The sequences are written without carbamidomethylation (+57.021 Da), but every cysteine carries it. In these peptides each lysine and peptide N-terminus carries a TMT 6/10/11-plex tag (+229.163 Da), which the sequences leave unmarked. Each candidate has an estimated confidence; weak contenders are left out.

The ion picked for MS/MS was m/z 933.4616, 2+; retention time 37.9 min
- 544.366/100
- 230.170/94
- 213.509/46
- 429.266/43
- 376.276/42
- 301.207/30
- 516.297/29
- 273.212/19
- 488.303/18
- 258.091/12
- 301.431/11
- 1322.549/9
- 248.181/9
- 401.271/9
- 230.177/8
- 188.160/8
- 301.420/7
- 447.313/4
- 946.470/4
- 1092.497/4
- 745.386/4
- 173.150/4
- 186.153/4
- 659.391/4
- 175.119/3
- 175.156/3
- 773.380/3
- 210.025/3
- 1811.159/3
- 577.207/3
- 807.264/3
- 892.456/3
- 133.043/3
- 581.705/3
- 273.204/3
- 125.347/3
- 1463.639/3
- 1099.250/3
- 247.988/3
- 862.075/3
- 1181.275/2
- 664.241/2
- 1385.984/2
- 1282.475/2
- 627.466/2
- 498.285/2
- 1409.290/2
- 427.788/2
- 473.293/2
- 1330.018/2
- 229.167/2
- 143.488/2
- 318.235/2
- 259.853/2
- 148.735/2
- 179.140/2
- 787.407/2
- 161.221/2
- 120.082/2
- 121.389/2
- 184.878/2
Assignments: 376.276 y_1 +K, 447.313 y_2 +A, 544.366 y_3 +P, 659.391 y_4 +D, 946.470 y_7 +GDD, 301.207 b_1 +A, 429.266 b_2 +Q, 516.297 b_3 +S, 773.380 b_5 +PC, 1092.497 b_8 +FGD, 1322.549 b_10 +DD, 498.285 b_3-H2O, 273.212 a_1, 401.271 a_2, 488.303 a_3, 745.386 a_5, 258.091 internal-PC, 577.207 internal-PCFGD, 120.082 immonium F, 133.043 immonium C(cam), 230.170 tag ion
Peptide: AQSPCFGDDDPAK (0.99)
Mods: only the fixed ones; Elemental formula: C74[13C]8H126N18[15N]2O27S; Bonds covered: 10 of 12; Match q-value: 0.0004; Source protein: Secernin-1 (Scrn1, Q9CZC8); Location: 320-332; Taxon: Mus musculus

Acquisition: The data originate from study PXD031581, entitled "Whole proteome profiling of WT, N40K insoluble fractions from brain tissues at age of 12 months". Organism of origin: Mus musculus. Sample conditions: run type: fraction series; material: hippocampus; time: 12 months of age; extract: RIPA-insoluble fraction (8 M urea, 2% SDS); tmt mix: wild type and N40K transgenic; fraction: 28. Peptides were generated by digestion with trypsin. Setup: Q Exactive HF, HCD.